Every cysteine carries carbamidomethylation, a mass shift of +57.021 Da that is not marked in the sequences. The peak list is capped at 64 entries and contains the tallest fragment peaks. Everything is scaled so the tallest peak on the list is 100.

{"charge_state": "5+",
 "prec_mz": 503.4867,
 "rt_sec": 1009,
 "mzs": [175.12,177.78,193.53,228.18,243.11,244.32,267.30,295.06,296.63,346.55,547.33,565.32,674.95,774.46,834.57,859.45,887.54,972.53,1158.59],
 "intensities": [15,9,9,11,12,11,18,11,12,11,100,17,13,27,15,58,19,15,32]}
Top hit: VFYHLQAIEGLLNQLNIPFKR - 0.90
Modified residues: none; Elemental formula: C119H185N31O29; Monoisotopic mass: 2512.3954 Da; Error: +0.7 ppm; Backbone bonds with an ion: 8 of 20; Residues whose order the peaks leave open: V1-A7, E9-G10, N13-Q14, N16-I17, P18-K20
Fragment assignments: 175.12 y1; 547.33 y4; 774.46 y6; 887.54 y7; 565.32 y9^2; 859.45 b7; 972.53 b8; 1158.59 b10; 243.11 NQ internal

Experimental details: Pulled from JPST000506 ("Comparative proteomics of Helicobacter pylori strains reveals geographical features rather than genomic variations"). The sample: organism: Helicobacter pylori. enzyme=trypsin.